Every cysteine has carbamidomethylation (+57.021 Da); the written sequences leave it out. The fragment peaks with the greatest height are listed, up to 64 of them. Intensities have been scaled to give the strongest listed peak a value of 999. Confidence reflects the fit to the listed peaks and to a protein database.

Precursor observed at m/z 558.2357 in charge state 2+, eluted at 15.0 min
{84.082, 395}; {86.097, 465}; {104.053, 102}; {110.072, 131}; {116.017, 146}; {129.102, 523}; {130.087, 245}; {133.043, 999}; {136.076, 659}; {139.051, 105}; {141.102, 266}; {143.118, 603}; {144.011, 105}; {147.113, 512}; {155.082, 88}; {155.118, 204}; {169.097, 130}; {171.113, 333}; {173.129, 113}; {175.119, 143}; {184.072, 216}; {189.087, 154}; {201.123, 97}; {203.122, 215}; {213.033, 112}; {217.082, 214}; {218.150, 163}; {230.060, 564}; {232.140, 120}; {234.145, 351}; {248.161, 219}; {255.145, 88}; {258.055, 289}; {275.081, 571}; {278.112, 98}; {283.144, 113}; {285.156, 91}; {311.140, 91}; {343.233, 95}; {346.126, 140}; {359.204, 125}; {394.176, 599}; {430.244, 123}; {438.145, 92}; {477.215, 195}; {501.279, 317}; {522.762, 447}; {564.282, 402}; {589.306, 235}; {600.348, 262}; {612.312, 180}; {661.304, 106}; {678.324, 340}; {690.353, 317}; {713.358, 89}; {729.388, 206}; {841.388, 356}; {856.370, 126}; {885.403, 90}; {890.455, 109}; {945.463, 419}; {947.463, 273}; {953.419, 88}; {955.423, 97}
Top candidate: CNYNGLCSK
Assignment confidence: 0.99
Elemental formula: C44H70N14O16S2
Calculated mass: 1114.4536 Da
Error: +2.9 ppm
Explained intensity: 45%
Observed mass: 1114.457 Da
Residues whose order the peaks leave open: G5-L6
Explained peaks:
  147.113 y1
  234.145 y2
  394.176 y3
  564.282 y5
  678.324 y6
  841.388 y7
  955.423 y8
  275.081 b2
  438.145 b3
  129.102 y1-H2O
  130.087 y1-NH3
  661.304 y6-NH3
  258.055 b2-NH3
  133.043 a1
  285.156 internal NGL
  84.082 Imm-K-NH3
  86.097 Imm-L/I
  136.076 Imm-Y
Another precursor seems to contribute: AVSEEVAASPR, 2+, precursor 558.29. Ions: b2 171.113, y1 175.119, y3 359.204, y4 430.244, y5 501.279, y6 600.348, y7 729.388, y9 945.463

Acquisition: Enzymatic digestion was performed using trypsin. Fragmentation type: HCD.